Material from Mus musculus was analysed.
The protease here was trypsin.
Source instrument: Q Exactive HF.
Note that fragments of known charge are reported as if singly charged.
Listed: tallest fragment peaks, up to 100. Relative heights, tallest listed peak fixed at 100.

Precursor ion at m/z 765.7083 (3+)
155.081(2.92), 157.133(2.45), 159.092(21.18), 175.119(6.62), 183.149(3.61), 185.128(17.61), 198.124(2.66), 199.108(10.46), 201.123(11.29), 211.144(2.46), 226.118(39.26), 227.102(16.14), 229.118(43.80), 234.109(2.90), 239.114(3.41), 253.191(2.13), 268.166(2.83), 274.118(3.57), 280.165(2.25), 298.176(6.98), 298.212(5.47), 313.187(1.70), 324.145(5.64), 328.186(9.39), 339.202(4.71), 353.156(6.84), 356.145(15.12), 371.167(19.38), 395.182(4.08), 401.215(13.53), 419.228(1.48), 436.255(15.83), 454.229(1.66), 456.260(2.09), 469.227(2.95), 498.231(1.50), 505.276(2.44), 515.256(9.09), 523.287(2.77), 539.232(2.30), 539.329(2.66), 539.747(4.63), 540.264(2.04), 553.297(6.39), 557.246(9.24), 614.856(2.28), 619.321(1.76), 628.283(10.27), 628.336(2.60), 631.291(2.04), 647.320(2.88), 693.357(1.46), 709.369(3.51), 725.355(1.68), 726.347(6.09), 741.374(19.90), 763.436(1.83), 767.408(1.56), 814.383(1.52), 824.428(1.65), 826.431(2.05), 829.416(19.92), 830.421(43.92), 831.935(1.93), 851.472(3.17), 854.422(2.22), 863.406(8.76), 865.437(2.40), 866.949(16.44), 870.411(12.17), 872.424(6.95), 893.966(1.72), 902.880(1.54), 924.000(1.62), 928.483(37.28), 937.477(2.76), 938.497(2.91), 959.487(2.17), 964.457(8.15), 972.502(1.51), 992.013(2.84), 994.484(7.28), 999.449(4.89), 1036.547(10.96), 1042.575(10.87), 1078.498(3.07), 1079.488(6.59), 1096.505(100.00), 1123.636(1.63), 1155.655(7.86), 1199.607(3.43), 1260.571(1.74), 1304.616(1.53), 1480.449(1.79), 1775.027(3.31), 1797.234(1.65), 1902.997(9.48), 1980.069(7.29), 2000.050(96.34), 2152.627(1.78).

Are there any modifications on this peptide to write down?
None.

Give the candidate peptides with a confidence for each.
VEVPQPLSWYPEELAWHTN (prob. 0.99)

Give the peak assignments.
159.092 [imm(W)], 201.123 [a2], 229.118 [b2], 234.109 [y2], 280.165 [int PLS-H2O], 298.176 [int PLS], 328.186 [b3], 339.202 [int QPL], 353.156 [y3-H2O], 356.145 [int PEE], 371.167 [y3], 395.182 [int AWH], 436.255 [int PQPL], 454.229 [int EVPQ], 469.227 [int PEEL], 523.287 [int PQPLS], 539.232 [y4-H2O], 539.747 [y9-H2O++], 540.264 [int PEELA], 553.297 [b5], 557.246 [y4], 628.283 [y5], 647.320 [int PLSWY], 709.369 [int PQPLSW], 726.347 [int PEELAW], 741.374 [y6], 763.436 [b7], 814.383 [y13-H2O++], 863.406 [y14-NH3++], 870.411 [y7], 999.449 [y8], 1036.547 [b9], 1078.498 [y9-H2O], 1079.488 [y9-NH3], 1096.505 [y9], 1199.607 [b10]

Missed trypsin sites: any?
Zero missed sites.

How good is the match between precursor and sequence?
With a calculated m/z of 765.7075, the error comes to +1.0 ppm.